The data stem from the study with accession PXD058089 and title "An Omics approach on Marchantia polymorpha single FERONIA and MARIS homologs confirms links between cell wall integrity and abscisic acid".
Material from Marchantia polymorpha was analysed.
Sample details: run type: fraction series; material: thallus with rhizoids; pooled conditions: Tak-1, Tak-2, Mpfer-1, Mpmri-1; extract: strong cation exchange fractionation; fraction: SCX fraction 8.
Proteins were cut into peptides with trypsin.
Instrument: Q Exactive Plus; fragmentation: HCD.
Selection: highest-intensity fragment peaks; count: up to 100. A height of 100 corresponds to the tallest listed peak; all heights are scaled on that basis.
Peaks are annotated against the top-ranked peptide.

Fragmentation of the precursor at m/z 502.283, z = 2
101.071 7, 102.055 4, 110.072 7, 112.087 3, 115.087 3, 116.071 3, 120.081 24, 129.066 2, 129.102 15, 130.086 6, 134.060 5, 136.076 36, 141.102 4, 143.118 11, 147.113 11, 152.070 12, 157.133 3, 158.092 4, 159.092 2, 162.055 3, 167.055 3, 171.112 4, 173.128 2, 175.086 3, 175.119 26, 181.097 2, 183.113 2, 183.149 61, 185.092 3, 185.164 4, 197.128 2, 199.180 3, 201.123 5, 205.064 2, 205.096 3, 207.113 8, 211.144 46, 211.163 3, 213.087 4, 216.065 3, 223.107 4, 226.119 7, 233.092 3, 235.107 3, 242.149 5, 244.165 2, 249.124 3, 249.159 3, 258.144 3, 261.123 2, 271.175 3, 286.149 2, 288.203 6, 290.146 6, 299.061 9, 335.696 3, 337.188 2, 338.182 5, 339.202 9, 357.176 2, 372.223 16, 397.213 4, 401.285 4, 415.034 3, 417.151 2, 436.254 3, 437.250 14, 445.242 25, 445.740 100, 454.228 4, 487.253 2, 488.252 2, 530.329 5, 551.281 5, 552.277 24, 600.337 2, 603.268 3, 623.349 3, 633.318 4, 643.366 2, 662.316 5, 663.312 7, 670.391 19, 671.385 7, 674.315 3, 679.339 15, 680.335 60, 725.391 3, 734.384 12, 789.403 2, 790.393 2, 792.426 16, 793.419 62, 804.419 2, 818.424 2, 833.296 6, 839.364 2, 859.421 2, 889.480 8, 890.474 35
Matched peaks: y1 = 175.119, y2 = 338.182, y3 = 437.250, y4 = 552.277, y5 = 680.335, y6 = 793.419, y6++ = 397.213, y7 = 890.474, y7++ = 445.740, b2 = 211.144, y1-NH3 = 158.092, y5-NH3 = 663.312, a2 = 183.149, int(LQ) = 242.149, int(PLQ) = 339.202, int(LQD) = 357.176, int(PLQD) = 454.228, immonium Q = 101.071, immonium R-NH3 = 112.087, immonium Y = 136.076
Top hit: LPLQDVYR
Est. probability: 0.99
Modified residues: none; Theoretical neutral mass: 1002.5498 Da; Explained intensity: 55%; Backbone bonds with an ion: 7 of 7; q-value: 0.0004